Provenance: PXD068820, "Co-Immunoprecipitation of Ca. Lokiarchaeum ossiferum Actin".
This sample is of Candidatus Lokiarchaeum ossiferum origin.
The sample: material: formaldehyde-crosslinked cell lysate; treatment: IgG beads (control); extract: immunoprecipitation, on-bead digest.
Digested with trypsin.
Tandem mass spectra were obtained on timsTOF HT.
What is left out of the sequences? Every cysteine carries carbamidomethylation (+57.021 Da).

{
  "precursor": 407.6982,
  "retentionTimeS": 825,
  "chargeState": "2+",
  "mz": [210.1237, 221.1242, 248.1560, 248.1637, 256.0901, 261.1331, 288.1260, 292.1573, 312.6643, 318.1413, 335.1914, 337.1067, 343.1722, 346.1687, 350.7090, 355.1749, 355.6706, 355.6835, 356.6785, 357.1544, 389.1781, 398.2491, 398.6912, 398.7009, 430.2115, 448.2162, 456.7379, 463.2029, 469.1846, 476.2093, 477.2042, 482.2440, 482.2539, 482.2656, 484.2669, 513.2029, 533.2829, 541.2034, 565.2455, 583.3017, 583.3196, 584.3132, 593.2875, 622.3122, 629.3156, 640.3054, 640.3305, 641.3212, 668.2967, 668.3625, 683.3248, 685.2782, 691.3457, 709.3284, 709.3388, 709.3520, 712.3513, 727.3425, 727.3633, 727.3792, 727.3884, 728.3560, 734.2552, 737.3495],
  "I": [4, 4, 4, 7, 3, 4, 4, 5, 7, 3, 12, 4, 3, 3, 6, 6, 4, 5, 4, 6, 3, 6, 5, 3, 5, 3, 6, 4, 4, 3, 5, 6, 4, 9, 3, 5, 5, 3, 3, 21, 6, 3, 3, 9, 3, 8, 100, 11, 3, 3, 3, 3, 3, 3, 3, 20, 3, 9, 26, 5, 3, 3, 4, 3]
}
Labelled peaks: {"y2 +TK": 248.1637, "y3 +S": 335.1914, "y4 +F": 482.2656, "y5 +T": 583.3017, "y5++": 292.1573, "y6 +G": 640.3305, "y7 +S": 727.3633, "b7": 668.2967, "y6-H2O": 622.3122, "y7-H2O": 709.3520, "y7-H2O++": 355.1749, "y7-NH3++": 355.6706, "p-H2O++": 398.6912}
Peptide call: SSGTFSTK [near certain, 99%]
Elemental formula: C34H55N9O14
Calculated monoisotopic mass: 813.3868 Da
Measured neutral mass: 813.382 Da
Termini: one end was not made by the enzyme
Order taken from the database: none